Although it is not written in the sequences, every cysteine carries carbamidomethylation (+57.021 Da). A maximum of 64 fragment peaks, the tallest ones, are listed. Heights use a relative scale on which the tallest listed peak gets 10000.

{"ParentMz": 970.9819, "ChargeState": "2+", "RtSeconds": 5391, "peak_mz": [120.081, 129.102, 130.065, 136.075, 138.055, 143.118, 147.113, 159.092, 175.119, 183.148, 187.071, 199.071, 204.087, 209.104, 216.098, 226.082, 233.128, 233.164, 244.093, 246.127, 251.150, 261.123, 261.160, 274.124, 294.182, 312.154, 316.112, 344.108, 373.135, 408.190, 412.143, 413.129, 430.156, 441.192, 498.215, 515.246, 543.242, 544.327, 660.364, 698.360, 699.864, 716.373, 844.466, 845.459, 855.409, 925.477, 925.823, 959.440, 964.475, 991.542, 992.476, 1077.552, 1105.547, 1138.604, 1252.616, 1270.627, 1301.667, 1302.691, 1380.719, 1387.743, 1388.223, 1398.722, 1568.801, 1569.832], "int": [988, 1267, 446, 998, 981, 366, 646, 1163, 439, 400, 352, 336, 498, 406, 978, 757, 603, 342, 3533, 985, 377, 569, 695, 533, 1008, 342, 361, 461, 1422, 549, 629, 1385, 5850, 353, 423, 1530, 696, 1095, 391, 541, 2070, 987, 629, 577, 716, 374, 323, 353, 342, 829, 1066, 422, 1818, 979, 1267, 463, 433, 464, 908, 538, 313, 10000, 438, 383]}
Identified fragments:
147.11	y1 +K
294.18	y2 +F
544.33	y4 +HL
716.37	y6 +GD
844.47	y7 +K
991.54	y8 +F
1138.60	y9 +F
1301.67	y10 +Y
1398.72	y11 +P
699.86	y11²⁺
244.09	b2 +NE
373.14	b3 +E
430.16	b4 +G
543.24	b5 +I
129.10	y1-H2O
698.36	y6-H2O
1380.72	y11-H2O
226.08	b2-H2O
412.14	b4-H2O
413.13	b4-NH3
216.10	a2
515.25	a5
187.07	internal EG
233.13	internal PY-CO
233.16	internal LF-CO
251.15	internal HL
261.12	internal PY
261.16	internal LF
316.11	internal EEG
408.19	internal PYF
120.08	imm. F
136.08	imm. Y
Sequence: NEEGIPYFFKGDHLFK
Confidence in the match: firm, 99%
Modifications: none
Molecular formula: C93H129N21O25
Theoretical neutral mass: 1939.9468 Da
Mass error: +1.2 ppm
Intensity explained: 71%
Bonds covered: 12 of 15
Termini: one end was not made by the enzyme
Residues whose order the peaks leave open: N1-E2, G11-D12, H13-L14

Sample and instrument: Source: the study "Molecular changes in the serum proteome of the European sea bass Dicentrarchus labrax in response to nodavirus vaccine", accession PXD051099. The biological material was derived from Dicentrarchus labrax. The sample: material: blood serum. Proteolytic enzyme: trypsin. Analysis was carried out on Orbitrap Exploris 480.